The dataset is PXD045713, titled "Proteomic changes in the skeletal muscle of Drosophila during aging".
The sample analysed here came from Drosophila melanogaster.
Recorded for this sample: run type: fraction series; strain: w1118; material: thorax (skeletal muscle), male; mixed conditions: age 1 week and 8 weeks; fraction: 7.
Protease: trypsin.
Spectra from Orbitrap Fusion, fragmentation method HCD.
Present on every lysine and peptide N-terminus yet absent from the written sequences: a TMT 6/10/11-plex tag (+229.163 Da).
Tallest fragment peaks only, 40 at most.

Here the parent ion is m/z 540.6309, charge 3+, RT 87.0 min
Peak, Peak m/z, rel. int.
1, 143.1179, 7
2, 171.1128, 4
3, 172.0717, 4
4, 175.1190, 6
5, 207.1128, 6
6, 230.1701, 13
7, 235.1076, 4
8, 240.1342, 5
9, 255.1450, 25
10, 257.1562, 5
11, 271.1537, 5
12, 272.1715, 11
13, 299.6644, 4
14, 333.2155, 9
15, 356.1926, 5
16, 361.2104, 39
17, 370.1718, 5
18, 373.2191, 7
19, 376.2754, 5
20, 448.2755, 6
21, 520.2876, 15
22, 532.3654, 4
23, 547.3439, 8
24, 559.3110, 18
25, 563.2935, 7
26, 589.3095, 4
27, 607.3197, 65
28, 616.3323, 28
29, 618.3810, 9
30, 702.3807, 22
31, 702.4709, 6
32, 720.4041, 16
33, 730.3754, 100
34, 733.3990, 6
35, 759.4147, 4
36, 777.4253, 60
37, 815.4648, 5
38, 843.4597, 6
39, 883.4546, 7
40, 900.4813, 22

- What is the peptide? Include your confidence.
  {"MPTGNIGISFTPR": 0.99}

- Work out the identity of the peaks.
  y1 at 175.1190, y2 at 272.1715, y3 at 373.2191, y4 at 520.2876, y5 at 607.3197, y6 at 720.4041, y7 at 777.4253, b1 at 361.2104, b3 at 559.3110, b4 at 616.3323, b5 at 730.3754, b6 at 843.4597, b7 at 900.4813, y2-NH3 at 255.1450, y3-NH3 at 356.1926, y5-H2O at 589.3095, y7-H2O at 759.4147, b7-NH3 at 883.4546, a1 at 333.2155, a5 at 702.3807, a6 at 815.4648, internal IG-CO at 143.1179, internal IG at 171.1128, internal GN at 172.0717, internal SF-CO at 207.1128, internal SF at 235.1076, internal PTGN at 370.1718, whole tag at 230.1701